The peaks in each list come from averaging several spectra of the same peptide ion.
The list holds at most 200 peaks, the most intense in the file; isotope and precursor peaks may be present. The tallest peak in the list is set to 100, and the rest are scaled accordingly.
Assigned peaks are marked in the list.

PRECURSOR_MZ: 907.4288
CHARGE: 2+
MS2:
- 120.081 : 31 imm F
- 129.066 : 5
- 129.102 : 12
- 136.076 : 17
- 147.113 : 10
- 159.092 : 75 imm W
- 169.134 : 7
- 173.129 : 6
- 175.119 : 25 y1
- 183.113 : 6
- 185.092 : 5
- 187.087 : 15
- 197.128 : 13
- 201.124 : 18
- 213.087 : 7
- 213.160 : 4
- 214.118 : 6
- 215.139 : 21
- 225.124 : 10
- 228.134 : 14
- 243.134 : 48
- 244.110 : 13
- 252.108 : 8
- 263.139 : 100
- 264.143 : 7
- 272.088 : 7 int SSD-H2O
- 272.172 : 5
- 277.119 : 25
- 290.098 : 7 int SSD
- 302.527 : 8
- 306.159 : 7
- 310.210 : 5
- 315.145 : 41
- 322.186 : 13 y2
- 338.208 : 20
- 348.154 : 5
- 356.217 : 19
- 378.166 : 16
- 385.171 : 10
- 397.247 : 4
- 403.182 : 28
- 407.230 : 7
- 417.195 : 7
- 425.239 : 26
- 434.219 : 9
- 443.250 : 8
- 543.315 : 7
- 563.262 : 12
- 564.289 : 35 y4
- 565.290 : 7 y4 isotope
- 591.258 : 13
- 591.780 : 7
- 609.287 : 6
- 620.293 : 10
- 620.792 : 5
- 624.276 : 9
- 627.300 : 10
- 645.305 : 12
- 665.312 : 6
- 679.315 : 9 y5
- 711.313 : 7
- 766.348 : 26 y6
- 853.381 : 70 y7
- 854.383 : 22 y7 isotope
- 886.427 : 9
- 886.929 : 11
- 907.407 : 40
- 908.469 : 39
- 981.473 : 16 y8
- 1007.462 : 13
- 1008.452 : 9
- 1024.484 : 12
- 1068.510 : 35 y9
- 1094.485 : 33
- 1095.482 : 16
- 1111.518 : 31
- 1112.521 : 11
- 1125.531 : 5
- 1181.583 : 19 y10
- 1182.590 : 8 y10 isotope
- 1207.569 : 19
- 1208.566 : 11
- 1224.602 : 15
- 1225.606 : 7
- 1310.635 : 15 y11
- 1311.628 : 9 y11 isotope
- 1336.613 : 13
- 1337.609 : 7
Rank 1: (ac)-AGWFELSKSSDNQFR (0.99)
Calculated mass: 1812.8431 Da
Organism: Escherichia coli

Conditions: This one is from Escherichia coli. Fragmentation technique: HCD.